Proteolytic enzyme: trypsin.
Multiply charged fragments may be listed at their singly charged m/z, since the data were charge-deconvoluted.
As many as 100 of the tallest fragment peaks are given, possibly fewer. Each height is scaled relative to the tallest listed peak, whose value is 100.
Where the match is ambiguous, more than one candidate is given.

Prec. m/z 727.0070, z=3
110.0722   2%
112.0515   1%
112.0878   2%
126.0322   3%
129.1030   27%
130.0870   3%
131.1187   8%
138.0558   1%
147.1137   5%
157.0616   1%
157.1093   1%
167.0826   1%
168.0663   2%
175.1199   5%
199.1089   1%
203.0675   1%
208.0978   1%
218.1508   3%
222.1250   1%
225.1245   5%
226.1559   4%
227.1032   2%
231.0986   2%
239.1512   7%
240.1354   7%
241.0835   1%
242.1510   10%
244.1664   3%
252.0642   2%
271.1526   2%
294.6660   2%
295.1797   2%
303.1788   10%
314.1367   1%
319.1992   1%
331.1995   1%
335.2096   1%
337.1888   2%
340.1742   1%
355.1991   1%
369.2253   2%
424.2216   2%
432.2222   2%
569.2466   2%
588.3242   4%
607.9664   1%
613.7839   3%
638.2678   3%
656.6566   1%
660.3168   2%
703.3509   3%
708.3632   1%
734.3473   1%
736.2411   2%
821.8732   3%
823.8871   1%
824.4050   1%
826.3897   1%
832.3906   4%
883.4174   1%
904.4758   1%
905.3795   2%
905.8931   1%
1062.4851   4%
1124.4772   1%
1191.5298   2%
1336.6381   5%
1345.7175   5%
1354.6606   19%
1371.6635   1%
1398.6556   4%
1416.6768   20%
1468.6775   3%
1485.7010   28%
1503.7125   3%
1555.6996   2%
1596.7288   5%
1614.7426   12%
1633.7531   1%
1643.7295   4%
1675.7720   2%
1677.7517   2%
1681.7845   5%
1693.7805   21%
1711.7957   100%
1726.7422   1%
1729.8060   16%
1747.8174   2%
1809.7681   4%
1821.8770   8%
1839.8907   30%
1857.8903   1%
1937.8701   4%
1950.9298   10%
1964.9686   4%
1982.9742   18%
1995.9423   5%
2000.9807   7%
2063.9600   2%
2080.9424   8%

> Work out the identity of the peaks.
175.1199 (y1 +R) | 303.1788 (y2 +Q) | 432.2222 (y3 +E) | 588.3242 (y4 +R) | 294.6660 (y4^2) | 703.3509 (y5 +D) | 832.3906 (y6 +E) | 1062.4851 (y8 +TE) | 1191.5298 (y9 +E) | 660.3168 (y10^2 +K) | 1416.6768 (y11 +P) | 1809.7681 (y14 +PES(ph)) | 1937.8701 (y15 +K) | 242.1510 (b2 +IQ) | 157.1093 (y1-18) | 1398.6556 (y11-18) | 1485.7010 (y12-98) | 1614.7426 (y13-98) | 1711.7957 (y14-98) | 1839.8907 (y15-98) | 225.1245 (b2-17) | 199.1089 (internal-PE-28) | 226.1559 (internal-KP) | 227.1032 (internal-PE) | 231.0986 (internal-ET) | 337.1888 (internal-KPE-18) | 355.1991 (internal-KPE) | 112.0878 (immonium R-17)

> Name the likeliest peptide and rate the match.
IQKPES(ph)PKETEEDREQR
Confidence in the match: near certain